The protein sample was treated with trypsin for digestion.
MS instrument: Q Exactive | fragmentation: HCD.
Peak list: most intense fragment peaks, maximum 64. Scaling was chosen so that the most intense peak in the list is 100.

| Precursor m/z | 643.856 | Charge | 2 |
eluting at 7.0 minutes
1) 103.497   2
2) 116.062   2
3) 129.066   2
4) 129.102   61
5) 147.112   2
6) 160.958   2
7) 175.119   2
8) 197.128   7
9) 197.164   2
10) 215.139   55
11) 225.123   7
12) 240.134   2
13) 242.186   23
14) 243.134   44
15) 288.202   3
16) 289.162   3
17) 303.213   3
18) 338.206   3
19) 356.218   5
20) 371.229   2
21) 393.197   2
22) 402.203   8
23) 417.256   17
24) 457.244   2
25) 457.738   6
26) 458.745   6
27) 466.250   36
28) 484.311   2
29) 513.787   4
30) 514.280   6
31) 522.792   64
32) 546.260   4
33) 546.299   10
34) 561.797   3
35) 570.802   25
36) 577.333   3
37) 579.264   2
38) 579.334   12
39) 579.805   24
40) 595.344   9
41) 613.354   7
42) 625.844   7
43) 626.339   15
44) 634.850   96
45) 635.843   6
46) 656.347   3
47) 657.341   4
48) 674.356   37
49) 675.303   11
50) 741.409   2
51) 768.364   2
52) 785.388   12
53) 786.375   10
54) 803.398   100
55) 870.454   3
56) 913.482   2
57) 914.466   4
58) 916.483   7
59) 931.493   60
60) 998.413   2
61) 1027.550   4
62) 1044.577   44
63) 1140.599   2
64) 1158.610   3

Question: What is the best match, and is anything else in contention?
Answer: EILKEQENRK (very strong, 99%)

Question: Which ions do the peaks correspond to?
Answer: 129.102 -> y1-H2O, 147.112 -> y1, 215.139 -> a2, 225.123 -> b2-H2O, 242.186 -> internal LK, 243.134 -> b2, 303.213 -> y2, 338.206 -> b3-H2O, 356.218 -> b3, 371.229 -> internal LKE, 393.197 -> y6-H2O^2, 402.203 -> y6^2, 417.256 -> y3, 457.244 -> y7-H2O^2, 457.738 -> y7-NH3^2, 466.250 -> y7^2, 484.311 -> b4, 513.787 -> y8-H2O^2, 514.280 -> y8-NH3^2, 522.792 -> y8^2, 546.299 -> y4, 561.797 -> b9-H2O^2, 570.802 -> b9^2, 579.334 -> y9^2, 595.344 -> b5-H2O, 613.354 -> b5, 634.850 -> precursor-H2O^2, 656.347 -> y5-H2O, 674.356 -> y5, 741.409 -> b6, 785.388 -> y6-H2O, 786.375 -> y6-NH3, 803.398 -> y6, 870.454 -> b7, 913.482 -> y7-H2O, 914.466 -> y7-NH3, 931.493 -> y7, 1027.550 -> y8-NH3, 1044.577 -> y8, 1140.599 -> b9

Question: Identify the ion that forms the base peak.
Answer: Identity of m/z 803.398: y6 - the last 6 residues (EQENRK), charge 1+.

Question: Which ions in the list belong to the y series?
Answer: y1, y2, y3, y4, y5, y6, y7, y8 and y9.

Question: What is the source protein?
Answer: Parkinson disease protein 7 (PARK7, Q99497), residues 90 to 99.

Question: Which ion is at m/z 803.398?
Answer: mz=803.398; ion=y6; description=the last 6 residues (EQENRK), charge 1+